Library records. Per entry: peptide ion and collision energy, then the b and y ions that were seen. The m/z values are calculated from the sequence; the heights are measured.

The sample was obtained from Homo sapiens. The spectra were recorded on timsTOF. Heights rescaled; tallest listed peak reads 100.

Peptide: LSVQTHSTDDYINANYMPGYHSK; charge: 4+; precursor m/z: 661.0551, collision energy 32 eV
- 371.204 : 33 y3
- 529.298 : 25 b5
- 584.266 : 22 y10^2+
- 591.289 : 19 y5
- 624.281 : 24 b11^2+
- 641.288 : 42 y11^2+
- 666.357 : 13 b6
- 688.341 : 100 y6
- 697.830 : 24 y12^2+
- 737.844 : 21 b13^2+
- 773.363 : 36 b14^2+
- 819.382 : 18 y7
- 830.384 : 26 b15^2+
- 854.437 : 12 b8
- 911.916 : 39 b16^2+
- 982.445 : 19 y8
- 988.428 : 20 y17^2+
- 1084.491 : 11 b10
- 1096.488 : 10 y9
- 1247.554 : 8 b11
- 1281.568 : 13 y11

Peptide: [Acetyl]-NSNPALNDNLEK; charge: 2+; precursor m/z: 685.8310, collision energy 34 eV
- 244.093 : 28 b2
- 276.155 : 26 y2
- 358.136 : 34 b3
- 455.188 : 11 b4
- 503.282 : 35 y4
- 526.226 : 31 b5
- 618.309 : 10 y5
- 639.310 : 26 b6
- 732.352 : 53 y6
- 845.436 : 30 y7
- 916.473 : 42 y8
- 982.422 : 16 b9
- 1013.526 : 100 y9
- 1127.569 : 30 y10
- 1214.601 : 18 y11

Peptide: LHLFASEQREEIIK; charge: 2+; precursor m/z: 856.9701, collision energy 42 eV
- 251.150 : 66 b2
- 364.234 : 100 b3
- 511.303 : 49 b4
- 787.467 : 35 y6
- 1044.568 : 72 y8
- 1131.600 : 43 y9
- 1211.617 : 51 b10
- 1349.706 : 71 y11